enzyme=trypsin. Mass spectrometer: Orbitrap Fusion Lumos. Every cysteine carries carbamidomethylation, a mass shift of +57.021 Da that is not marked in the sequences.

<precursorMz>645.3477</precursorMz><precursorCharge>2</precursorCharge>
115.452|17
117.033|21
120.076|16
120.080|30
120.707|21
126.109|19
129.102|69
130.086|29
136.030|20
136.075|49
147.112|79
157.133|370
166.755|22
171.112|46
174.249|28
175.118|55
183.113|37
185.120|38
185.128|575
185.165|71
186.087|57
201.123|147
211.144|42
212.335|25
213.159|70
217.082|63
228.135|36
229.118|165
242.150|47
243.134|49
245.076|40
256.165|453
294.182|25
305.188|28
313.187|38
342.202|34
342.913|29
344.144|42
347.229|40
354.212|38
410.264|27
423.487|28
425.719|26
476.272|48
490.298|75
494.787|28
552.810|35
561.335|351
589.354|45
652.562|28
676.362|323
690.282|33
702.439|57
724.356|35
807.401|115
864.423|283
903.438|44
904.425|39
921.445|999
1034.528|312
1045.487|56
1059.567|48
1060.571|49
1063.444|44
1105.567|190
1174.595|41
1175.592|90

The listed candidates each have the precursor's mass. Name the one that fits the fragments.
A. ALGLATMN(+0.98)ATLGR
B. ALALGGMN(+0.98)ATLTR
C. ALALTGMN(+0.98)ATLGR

Candidate B, ALALGGMN(+0.98)ATLTR. b and y ions that find a matching peak: 5 for A, 11 for B and 6 for C.

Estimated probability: 99%
Marked peaks:
| m/z | ion |
|---|---|
| 157.133 | a2 |
| 171.112 | LG internal |
| 175.118 | y1 |
| 185.128 | b2 |
| 228.135 | LGG internal |
| 242.150 | ALG internal |
| 256.165 | b3 |
| 490.298 | y4 |
| 561.335 | y5 |
| 676.362 | y6 |
| 807.401 | y7 |
| 864.423 | y8 |
| 903.438 | y9-H2O |
| 904.425 | y9-NH3 |
| 921.445 | y9 |
| 1034.528 | y10 |
| 1105.567 | y11 |